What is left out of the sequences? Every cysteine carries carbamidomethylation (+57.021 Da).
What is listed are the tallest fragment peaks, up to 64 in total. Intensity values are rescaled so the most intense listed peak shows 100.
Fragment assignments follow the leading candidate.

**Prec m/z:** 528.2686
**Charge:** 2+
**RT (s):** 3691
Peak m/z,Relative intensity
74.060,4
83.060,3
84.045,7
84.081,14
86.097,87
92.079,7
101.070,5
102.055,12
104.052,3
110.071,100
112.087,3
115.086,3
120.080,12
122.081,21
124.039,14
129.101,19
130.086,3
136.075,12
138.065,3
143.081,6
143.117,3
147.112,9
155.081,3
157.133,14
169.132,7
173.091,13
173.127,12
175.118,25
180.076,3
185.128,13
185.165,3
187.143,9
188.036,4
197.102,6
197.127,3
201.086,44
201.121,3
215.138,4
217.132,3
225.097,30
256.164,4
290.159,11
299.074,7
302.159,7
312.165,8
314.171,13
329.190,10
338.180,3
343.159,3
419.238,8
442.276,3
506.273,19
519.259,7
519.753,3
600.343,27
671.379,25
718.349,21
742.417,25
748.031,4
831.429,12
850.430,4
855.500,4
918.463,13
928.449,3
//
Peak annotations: 86.10 Imm-L/I; 104.05 Imm-M; 110.07 Imm-H; 112.09 Imm-R-NH3; 173.13 internal SL-CO; 175.12 y1; 197.10 a2; 201.12 internal SL; 225.10 b2; 338.18 b3; 419.24 y3; 506.27 y4; 519.26 parent-H2O^2; 519.75 parent-NH3^2; 718.35 y6; 831.43 y7; 918.46 y8
Best hit: HSLPDSIMR - 0.99
Modifications: none | Molecular formula: C44H74N14O14S | Calculated monoisotopic mass: 1054.5230 Da | Precursor mass error: -0.3 ppm | Intensity explained: 45% | Cleavages seen: 6 of 8 | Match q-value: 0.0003 | Observed mass: 1054.523 Da | Order taken from the database: P4-D5, I7-M8

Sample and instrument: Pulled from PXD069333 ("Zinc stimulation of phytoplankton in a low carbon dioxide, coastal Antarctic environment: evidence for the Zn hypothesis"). Sample details: organism: marine phytoplankton community (marine metagenome); material: seawater particulate biomass on GFF filter; setting: coastal Antarctic surface ocean, shipboard incubation. The peptides result from digestion with trypsin. Source instrument: Orbitrap Fusion.